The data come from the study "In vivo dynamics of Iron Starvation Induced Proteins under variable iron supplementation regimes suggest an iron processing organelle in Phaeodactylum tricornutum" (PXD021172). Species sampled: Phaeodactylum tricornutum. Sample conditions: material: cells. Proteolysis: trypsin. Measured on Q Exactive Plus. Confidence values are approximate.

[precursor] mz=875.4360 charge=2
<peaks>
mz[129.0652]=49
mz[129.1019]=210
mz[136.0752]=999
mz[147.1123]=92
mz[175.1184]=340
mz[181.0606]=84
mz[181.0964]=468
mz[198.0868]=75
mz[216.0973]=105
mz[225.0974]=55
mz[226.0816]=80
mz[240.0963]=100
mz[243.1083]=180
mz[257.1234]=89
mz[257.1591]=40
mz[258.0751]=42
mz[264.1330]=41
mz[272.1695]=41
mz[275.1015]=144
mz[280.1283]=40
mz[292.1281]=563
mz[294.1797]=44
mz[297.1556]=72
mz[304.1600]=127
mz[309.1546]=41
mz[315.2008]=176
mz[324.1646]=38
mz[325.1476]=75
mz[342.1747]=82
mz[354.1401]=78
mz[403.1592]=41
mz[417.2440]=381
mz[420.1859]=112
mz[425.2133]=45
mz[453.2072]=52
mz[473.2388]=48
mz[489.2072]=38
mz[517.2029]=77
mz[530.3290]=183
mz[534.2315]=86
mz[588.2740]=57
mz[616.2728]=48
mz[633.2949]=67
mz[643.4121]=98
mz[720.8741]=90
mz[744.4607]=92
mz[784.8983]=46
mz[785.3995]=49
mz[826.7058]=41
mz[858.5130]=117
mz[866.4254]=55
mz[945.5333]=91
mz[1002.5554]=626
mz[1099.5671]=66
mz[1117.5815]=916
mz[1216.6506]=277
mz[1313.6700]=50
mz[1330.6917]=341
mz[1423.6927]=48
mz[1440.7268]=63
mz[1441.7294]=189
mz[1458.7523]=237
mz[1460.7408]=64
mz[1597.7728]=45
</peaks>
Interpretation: YQQNVDGSNTLILER 90%
Elemental formula: C74H120N22O27; Bond coverage: 12 of 14; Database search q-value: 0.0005; Taxon: Phaeodactylum tricornutum; Observed mass: 1748.857 Da
Labelled peaks:
<peaks>
mz[129.0652]=49 none
mz[129.1019]=210 none
mz[136.0752]=999 imm. Y
mz[147.1123]=92 none
mz[175.1184]=340 y1
mz[181.0606]=84 none
mz[181.0964]=468 none
mz[198.0868]=75 internal NT-H2O
mz[216.0973]=105 internal NT
mz[225.0974]=55 none
mz[226.0816]=80 none
mz[240.0963]=100 none
mz[243.1083]=180 internal QN
mz[257.1234]=89 internal QQ
mz[257.1591]=40 none
mz[258.0751]=42 none
mz[264.1330]=41 a2
mz[272.1695]=41 none
mz[275.1015]=144 b2-NH3
mz[280.1283]=40 none
mz[292.1281]=563 b2
mz[294.1797]=44 none
mz[297.1556]=72 none
mz[304.1600]=127 y2
mz[309.1546]=41 none
mz[315.2008]=176 none
mz[324.1646]=38 none
mz[325.1476]=75 none
mz[342.1747]=82 internal QNV
mz[354.1401]=78 none
mz[403.1592]=41 b3-NH3
mz[417.2440]=381 y3
mz[420.1859]=112 b3
mz[425.2133]=45 none
mz[453.2072]=52 none
mz[473.2388]=48 none
mz[489.2072]=38 none
mz[517.2029]=77 b4-NH3
mz[530.3290]=183 y4
mz[534.2315]=86 b4
mz[588.2740]=57 none
mz[616.2728]=48 b5-NH3
mz[633.2949]=67 b5
mz[643.4121]=98 y5
mz[720.8741]=90 y13-H2O^2
mz[744.4607]=92 y6
mz[784.8983]=46 y14-H2O^2
mz[785.3995]=49 y14-NH3^2
mz[826.7058]=41 none
mz[858.5130]=117 none
mz[866.4254]=55 none
mz[945.5333]=91 y8
mz[1002.5554]=626 y9
mz[1099.5671]=66 y10-H2O
mz[1117.5815]=916 y10
mz[1216.6506]=277 y11
mz[1313.6700]=50 y12-NH3
mz[1330.6917]=341 y12
mz[1423.6927]=48 none
mz[1440.7268]=63 none
mz[1441.7294]=189 y13-NH3
mz[1458.7523]=237 y13
mz[1460.7408]=64 none
mz[1597.7728]=45 none
</peaks>